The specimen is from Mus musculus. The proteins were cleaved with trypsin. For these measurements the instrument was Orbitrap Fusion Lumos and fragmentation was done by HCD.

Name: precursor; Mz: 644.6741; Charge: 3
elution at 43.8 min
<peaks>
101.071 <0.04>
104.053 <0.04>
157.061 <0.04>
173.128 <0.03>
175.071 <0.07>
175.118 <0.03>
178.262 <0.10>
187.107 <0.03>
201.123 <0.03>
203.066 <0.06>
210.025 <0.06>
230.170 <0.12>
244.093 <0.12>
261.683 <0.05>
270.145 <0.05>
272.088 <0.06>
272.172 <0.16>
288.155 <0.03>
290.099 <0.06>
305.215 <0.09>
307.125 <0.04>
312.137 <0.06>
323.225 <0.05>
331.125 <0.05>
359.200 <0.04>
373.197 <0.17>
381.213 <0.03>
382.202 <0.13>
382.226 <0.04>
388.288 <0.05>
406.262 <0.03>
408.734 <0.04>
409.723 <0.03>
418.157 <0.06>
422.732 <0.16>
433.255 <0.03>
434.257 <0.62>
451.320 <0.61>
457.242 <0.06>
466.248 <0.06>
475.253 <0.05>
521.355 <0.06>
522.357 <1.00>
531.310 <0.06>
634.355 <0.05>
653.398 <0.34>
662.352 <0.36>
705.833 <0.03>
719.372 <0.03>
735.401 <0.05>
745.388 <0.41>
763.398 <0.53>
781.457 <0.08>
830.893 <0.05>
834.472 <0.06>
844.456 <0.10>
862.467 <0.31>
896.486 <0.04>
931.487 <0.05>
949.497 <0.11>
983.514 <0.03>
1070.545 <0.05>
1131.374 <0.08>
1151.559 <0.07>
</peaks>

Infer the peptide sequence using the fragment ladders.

The precursor at m/z 644.6741 with charge 3+ has a neutral mass of 1931.000 Da.

The y series is read from the C-terminus and starts from water plus a proton (19.018):
y1 451.320: +432.302 = K(+304.21)
y2 522.357: +71.037 = A
y3 653.398: +131.041 = M
y4 781.457: +128.059 = Q
y5 896.486: +115.029 = D
y6 983.514: +87.028 = S
y7 1070.545: +87.031 = S
From the end of the y ladder to the whole peptide (MH+): 861.46 = a gap, not read here

In the b series, reading runs from the N-terminus and begins at a proton (1.007):
b1 434.257: +433.250 = E with the terminal +304.21
b2 531.310: +97.053 = P
b3 662.352: +131.042 = M
b4 763.398: +101.046 = T
b5 862.467: +99.069 = V
b6 949.497: +87.030 = S
b8 1151.559: +202.062 = a gap that fits A + M, or D + S (order open)

(tmtpro)-EPMTVSSDQMAK(tmtpro) matches; calculated mass 1930.999 Da.

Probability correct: 0.99
Fragment matches:
y2 522.357
b1 434.257
y1 451.320
b4 763.398
b4-H2O 745.388
b3 662.352
y3 653.398
b5 862.467
internal DQ 244.093
b6 949.497
b5-H2O 844.456
intact tag 305.215
y4 781.457
b8 1151.559
internal SS 175.071
internal SSD-H2O 272.088
b2 531.310
a5 834.472
internal SD 203.066
internal SSDQ 418.157
internal SSD 290.099
internal SDQ 331.125
internal TVS-H2O 270.145
a3 634.355
a4 735.401
b6-H2O 931.487
y2++ 261.683
y7 1070.545
internal SS-H2O 157.061
Imm-M 104.053
y5 896.486
Imm-Q 101.071
y6 983.514
internal TV-CO 173.128
internal VS 187.107
internal TV 201.123
a1 406.262
internal TVS 288.155